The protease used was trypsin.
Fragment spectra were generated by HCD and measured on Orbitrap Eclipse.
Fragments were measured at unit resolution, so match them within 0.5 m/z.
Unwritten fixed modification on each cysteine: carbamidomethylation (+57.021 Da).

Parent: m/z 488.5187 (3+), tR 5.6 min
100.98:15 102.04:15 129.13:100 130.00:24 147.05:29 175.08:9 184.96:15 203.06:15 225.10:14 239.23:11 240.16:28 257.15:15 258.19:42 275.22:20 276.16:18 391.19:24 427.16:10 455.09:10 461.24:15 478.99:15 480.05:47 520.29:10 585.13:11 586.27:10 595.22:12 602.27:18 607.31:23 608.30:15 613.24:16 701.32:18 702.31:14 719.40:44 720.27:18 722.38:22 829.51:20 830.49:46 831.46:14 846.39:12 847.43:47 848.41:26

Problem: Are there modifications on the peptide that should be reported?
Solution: None.

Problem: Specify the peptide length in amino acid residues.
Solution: The peptide has 13 residues.

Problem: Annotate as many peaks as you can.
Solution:
147.05: y1+
276.16: y2+
391.19: y3+
520.29: y4+
607.31: y5+
722.38: y6+
455.09: b4+
613.24: b6+
129.13: y1-H2O+
258.19: y2-H2O+
203.06: a2+
427.16: a4+

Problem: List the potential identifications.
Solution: DDSHSAEDSEDEK (99%)

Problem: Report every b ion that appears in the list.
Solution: b4 and b6.

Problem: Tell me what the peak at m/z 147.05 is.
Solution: At m/z 147.05 the ion is y1+, which denotes the last residue (K), charge 1+.

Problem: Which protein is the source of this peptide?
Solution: Nuclear ubiquitous casein and cyclin-dependent kinase substrate 1 (NUCKS1, Q9H1E3), residues 71 to 83.

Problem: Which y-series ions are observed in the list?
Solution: y1, y2, y3, y4, y5 and y6.